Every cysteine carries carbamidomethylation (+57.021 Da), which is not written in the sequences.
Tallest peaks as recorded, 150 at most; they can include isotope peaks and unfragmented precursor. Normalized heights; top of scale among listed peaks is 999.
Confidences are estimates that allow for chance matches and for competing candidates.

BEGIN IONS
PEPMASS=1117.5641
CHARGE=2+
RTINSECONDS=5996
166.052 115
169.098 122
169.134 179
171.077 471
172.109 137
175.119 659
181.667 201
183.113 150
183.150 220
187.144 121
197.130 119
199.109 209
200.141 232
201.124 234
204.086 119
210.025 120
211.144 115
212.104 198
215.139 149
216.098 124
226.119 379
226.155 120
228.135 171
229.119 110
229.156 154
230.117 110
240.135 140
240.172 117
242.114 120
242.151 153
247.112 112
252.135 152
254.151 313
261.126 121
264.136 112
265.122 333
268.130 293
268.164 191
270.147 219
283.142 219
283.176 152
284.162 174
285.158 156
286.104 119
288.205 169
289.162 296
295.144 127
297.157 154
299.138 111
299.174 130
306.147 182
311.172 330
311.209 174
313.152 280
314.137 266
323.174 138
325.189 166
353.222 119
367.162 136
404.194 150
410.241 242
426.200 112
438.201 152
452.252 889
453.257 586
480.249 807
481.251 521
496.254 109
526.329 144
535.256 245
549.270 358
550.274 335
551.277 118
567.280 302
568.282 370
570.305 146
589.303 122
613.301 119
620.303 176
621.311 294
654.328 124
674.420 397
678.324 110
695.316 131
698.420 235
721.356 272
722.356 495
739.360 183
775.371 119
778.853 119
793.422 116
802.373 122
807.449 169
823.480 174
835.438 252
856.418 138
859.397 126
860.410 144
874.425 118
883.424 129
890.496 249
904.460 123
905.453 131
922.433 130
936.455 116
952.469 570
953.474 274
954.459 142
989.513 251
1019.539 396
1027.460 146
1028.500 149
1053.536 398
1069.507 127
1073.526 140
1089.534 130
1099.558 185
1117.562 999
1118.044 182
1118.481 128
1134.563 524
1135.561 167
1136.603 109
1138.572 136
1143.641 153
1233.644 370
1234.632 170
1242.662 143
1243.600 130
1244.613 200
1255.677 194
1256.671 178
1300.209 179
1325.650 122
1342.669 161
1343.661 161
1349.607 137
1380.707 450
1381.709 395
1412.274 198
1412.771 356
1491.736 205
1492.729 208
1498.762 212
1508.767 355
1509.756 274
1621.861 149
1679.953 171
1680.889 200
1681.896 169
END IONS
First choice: LDAPTN[Deamidated]LQFVN[Deamidated]ETDSTVLVR (80%)
Observed mass: 2233.114 Da
Fragment ions: parent++ 1117.562 | b5-H2O+ 480.249 | y1+ 175.119 | y10+ 1134.563 | b5-H2O+ iso1 481.251 | y12+ 1380.707 | y6+ 674.420 | y9+ 1019.539 | y12+ iso1 1381.709 | y11+ 1233.644 | y13+ 1508.767 | internal-PTN[Deamidated] 314.137 | y8+ 890.496 | a2+ 201.124 | internal-APT 270.147 | y13-NH3+ iso1 1492.729 | y13-NH3+ 1491.736 | y10+ iso1 1135.561 | internal-APT-H2O 252.135 | y14+ 1621.861 | b2+ 229.119

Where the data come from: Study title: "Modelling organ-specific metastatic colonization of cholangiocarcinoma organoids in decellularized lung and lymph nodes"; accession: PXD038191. The sample comes from Homo sapiens. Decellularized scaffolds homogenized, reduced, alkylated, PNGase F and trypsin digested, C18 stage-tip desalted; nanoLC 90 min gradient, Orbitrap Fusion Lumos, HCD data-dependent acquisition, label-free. The sample: material: decellularized lung tissue. The digest was prepared with trypsin. Fragmentation was carried out by HCD, with Orbitrap Fusion Lumos as the instrument.